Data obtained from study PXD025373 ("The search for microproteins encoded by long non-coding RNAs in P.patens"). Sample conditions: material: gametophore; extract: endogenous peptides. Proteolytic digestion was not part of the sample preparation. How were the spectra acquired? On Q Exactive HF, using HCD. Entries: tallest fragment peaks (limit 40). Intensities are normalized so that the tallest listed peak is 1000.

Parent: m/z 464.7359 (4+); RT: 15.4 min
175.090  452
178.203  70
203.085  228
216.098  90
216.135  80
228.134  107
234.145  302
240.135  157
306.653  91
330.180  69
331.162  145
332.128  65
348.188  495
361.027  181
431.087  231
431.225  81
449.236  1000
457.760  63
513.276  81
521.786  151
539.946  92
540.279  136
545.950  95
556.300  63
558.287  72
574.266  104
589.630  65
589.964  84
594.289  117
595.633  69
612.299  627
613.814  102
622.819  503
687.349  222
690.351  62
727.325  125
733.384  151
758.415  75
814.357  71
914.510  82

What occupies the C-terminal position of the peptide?
Lysine, K.

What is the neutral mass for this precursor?
1854.914 Da, from (m/z − 1.00728) × 4.

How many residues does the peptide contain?
16 residues in total.

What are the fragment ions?
a2 175.090, b2 203.085, QS internal 216.098, y2-18 216.135, NI internal 228.134, y2 234.145, y5(2+) 306.653, y3-18 330.180, y3-17 331.162, b3 332.128, y3 348.188, y4-18 431.225, y4 449.236, b8(2+) 457.760, b9-17(2+) 513.276, b9(2+) 521.786, b10-18(2+) 556.300, b5 574.266, y5-18 594.289, y15(3+) 595.633, y5 612.299, b11-18(2+) 613.814, b11(2+) 622.819, b6 687.349, y6 727.325, y7 814.357, b8 914.510

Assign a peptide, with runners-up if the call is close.
AMEKNIKVQSDYTNSK
Certainty: high

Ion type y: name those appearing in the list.
y2, y3, y4, y5, y6, y7 and y15.

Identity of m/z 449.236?
At m/z 449.236 the ion is y4, which denotes the last 4 residues (TNSK), charge 1+.

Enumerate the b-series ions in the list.
b2, b3, b5, b6, b8, b9 and b11.

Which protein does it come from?
Uncharacterized protein (LOC112279575, A0A2K1KUE8), residues 159 to 174.